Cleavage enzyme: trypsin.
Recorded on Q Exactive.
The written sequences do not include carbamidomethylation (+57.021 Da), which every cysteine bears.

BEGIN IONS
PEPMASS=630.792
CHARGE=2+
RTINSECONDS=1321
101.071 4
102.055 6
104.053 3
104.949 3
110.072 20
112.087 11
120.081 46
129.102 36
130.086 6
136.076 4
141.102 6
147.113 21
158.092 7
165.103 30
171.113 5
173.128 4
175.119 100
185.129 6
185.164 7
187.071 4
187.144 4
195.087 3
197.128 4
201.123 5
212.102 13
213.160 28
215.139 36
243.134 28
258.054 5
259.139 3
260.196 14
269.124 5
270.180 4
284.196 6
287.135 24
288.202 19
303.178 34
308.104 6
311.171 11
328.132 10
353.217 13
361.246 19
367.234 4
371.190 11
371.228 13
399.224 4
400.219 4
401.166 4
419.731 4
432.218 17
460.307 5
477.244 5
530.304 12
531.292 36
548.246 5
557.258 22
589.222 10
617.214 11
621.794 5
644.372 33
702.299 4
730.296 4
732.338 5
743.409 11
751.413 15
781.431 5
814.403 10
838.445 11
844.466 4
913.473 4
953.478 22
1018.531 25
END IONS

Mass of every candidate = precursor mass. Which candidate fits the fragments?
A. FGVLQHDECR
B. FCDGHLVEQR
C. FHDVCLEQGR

The answer is B.

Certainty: confident, 99%
Labelled peaks: 175.119: y1; 303.178: y2; 432.218: y3; 531.292: y4; 644.372: y5; 781.431: y6; 838.445: y7; 419.731: y7^2; 953.478: y8; 477.244: y8^2; 557.258: y9^2; 308.104: b2; 617.214: b5; 730.296: b6; 158.092: y1-NH3; 548.246: y9-H2O^2; 589.222: a5; 702.299: a6; 621.794: parent-H2O^2; 185.164: internal LV-CO; 195.087: internal GH; 213.160: internal LV; 101.071: Imm-Q; 102.055: Imm-E; 110.072: Imm-H; 112.087: Imm-R-NH3; 120.081: Imm-F